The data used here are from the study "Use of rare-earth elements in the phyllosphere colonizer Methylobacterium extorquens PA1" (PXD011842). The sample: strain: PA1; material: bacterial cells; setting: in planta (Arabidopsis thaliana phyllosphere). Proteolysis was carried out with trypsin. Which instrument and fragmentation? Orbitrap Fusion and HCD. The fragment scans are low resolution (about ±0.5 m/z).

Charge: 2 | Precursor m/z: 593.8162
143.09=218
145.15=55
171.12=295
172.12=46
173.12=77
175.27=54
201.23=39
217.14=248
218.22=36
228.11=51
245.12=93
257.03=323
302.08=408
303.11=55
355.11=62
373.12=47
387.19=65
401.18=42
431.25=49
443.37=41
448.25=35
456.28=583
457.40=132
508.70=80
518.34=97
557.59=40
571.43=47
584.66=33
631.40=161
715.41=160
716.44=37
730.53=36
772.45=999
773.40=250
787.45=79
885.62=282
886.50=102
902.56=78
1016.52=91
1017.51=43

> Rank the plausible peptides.
AVMLGGSDPALR (99%)

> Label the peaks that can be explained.
- 143.09: a2
- 171.12: b2
- 175.27: y1
- 302.08: b3
- 443.37: y9 2+
- 456.28: y4
- 457.40: y4 iso1
- 508.70: y10 2+
- 571.43: y5
- 715.41: y7
- 716.44: y7 iso1
- 772.45: y8
- 773.40: y8 iso1
- 885.62: y9
- 886.50: y9 iso1
- 1016.52: y10
- 1017.51: y10 iso1

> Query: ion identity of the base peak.
The peak at m/z 772.45 is y8: the last 8 residues (GGSDPALR), charge 1+.

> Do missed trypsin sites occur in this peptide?
None present.

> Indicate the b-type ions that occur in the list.
b2 and b3.